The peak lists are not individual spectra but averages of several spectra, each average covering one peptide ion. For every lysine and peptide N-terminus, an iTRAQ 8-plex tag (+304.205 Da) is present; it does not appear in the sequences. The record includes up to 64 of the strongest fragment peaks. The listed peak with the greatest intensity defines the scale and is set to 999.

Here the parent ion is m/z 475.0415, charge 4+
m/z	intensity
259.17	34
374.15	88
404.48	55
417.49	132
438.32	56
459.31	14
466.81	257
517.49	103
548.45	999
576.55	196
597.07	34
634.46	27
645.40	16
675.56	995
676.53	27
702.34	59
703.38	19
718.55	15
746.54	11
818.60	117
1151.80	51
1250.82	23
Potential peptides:
#1 IVMGLFGEVVPK (0.99)
Molecular formula: C75[13C]14H149N19[15N]2O21S
Share of listed intensity explained: 89%
Bonds covered: 8 of 11
Protein: Peptidyl-prolyl cis-trans isomerase CYP20-3, chloroplastic (CYP20-3, P34791)
Location: 111-122
Organism: Arabidopsis thaliana
Order not fixed by the main ion series: I1-V2, M3-G4, P11-K12
Fragment matches:
259.17	34	b2²⁺
374.15	88	y4²⁺
404.48	55	?
417.49	132	?
438.32	56	y5²⁺
459.31	14	?
466.81	257	y6²⁺
517.49	103	b2
548.45	999	y2
576.55	196	b8²⁺
597.07	34	y8²⁺
634.46	27	?
645.40	16	?
675.56	995	b10²⁺
676.53	27	?
702.34	59	?
703.38	19	?
718.55	15	?
746.54	11	y4
818.60	117	b5
1151.80	51	b8
1250.82	23	b9

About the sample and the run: Organism(s): Arabidopsis thaliana. Fragmentation method: CID. Low-resolution MS/MS; allow 0.5 m/z on fragment masses.